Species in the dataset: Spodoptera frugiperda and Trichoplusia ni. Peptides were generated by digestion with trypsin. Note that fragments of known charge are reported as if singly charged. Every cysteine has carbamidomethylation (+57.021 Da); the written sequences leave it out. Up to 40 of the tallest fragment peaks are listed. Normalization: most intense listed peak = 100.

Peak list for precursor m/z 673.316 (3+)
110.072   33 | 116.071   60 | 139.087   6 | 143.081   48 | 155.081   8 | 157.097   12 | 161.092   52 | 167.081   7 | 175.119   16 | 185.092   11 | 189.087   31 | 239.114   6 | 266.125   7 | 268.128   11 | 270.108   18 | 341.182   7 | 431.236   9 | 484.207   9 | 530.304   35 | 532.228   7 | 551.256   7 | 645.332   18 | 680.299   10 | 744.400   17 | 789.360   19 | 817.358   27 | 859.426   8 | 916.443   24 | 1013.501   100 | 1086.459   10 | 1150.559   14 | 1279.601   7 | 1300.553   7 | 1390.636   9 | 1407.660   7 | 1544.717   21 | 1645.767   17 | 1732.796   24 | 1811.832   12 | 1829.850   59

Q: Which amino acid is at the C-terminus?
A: R = arginine.

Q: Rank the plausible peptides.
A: STPSTHQEHPGDVDVQQR
Match probability: 0.99

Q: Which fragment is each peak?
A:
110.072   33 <H immonium> | 116.071   60 <unknown> | 139.087   6 <unknown> | 143.081   48 <unknown> | 155.081   8 <PG internal> | 157.097   12 <PS-CO internal> | 161.092   52 <a2> | 167.081   7 <PS-H2O internal> | 175.119   16 <y1> | 185.092   11 <PS internal> | 189.087   31 <b2> | 239.114   6 <TH internal> | 266.125   7 <HQ internal> | 268.128   11 <b3-H2O> | 270.108   18 <PGD internal> | 341.182   7 <unknown> | 431.236   9 <y3> | 484.207   9 <PGDVD internal> | 530.304   35 <y4> | 532.228   7 <HQEH internal> | 551.256   7 <PSTHQ internal> | 645.332   18 <y5> | 680.299   10 <PSTHQE internal> | 744.400   17 <y6> | 789.360   19 <unknown> | 817.358   27 <unknown> | 859.426   8 <y7> | 916.443   24 <y8> | 1013.501   100 <y9> | 1086.459   10 <unknown> | 1150.559   14 <y10> | 1279.601   7 <y11> | 1300.553   7 <unknown> | 1390.636   9 <y12-NH3> | 1407.660   7 <y12> | 1544.717   21 <y13> | 1645.767   17 <y14> | 1732.796   24 <y15> | 1811.832   12 <y16-H2O> | 1829.850   59 <y16>

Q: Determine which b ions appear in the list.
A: b2.

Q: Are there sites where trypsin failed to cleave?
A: The peptide contains none.